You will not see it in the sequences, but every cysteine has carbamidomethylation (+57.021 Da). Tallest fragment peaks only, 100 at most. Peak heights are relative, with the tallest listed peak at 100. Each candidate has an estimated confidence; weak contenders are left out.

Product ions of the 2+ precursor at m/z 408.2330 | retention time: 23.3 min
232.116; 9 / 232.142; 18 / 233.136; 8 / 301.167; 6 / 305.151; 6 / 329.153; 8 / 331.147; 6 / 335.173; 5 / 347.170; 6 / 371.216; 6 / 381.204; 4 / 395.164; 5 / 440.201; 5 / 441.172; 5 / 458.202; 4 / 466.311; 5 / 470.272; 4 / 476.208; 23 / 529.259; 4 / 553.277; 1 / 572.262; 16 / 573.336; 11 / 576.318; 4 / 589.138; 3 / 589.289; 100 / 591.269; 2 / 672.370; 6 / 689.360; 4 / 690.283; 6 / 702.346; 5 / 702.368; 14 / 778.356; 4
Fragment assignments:
y2 +GR	232.142
y3 +D	347.170
y4 +E	476.208
y5 +L	589.289
y6 +I	702.368
y3-H2O	329.153
y4-H2O	458.202
y5-NH3	572.262
Proposed peptide: LILEDGR [near certain, 99%]
Elemental formula: C35H62N10O12 | Calculated monoisotopic mass: 814.4549 Da | Explained intensity: 61% | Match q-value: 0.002 | Source protein: Adenosylmethionine-8-amino-7-oxononanoate aminotransferase (bioA, A0A0H3C742) | Taxon: Caulobacter vibrioides | Precursor neutral mass: 814.451 Da

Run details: This one is from Caulobacter vibrioides NA1000. The proteins had been digested by trypsin. The experiment used timsTOF Pro as its mass spectrometer.